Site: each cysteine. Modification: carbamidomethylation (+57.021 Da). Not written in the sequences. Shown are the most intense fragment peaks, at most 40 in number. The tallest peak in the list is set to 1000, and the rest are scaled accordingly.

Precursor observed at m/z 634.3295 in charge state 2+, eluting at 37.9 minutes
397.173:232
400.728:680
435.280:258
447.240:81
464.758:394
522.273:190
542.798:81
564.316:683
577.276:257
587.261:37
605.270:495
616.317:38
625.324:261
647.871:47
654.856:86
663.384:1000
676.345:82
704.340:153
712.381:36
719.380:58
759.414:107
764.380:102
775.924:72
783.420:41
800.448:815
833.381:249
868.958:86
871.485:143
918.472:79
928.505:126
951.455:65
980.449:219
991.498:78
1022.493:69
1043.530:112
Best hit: (-17.03)-QLDGAHVEFLR
Confidence: secure, 99%
Formula: C57H86N16O17 | Monoisotopic mass: 1266.6357 Da | Precursor mass error: +6.9 ppm | Cleavages seen: 8 of 10
Fragment ions: b4 (397.173) | y6(2+) (400.728) | y3 (435.280) | y8(2+) (464.758) | y9(2+) (522.273) | y4 (564.316) | a6 (577.276) | b6-18 (587.261) | b6 (605.270) | precursor-18(2+) (625.324) | y5 (663.384) | a7 (676.345) | b7 (704.340) | y6-17 (783.420) | y6 (800.448) | b8 (833.381) | y7 (871.485) | y8 (928.505) | b9 (980.449) | y9 (1043.530)

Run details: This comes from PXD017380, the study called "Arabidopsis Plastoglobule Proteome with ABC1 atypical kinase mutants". The sample analysed here came from Arabidopsis thaliana. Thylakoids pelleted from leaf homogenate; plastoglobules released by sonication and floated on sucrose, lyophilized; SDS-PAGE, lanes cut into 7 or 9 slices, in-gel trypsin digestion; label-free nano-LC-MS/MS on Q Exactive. Sample conditions: strain: Col-0; time: 2.5 weeks growth; medium: soil, 16 hour photoperiod. The proteins were cleaved with trypsin. Measurements were performed with Q Exactive as the instrument.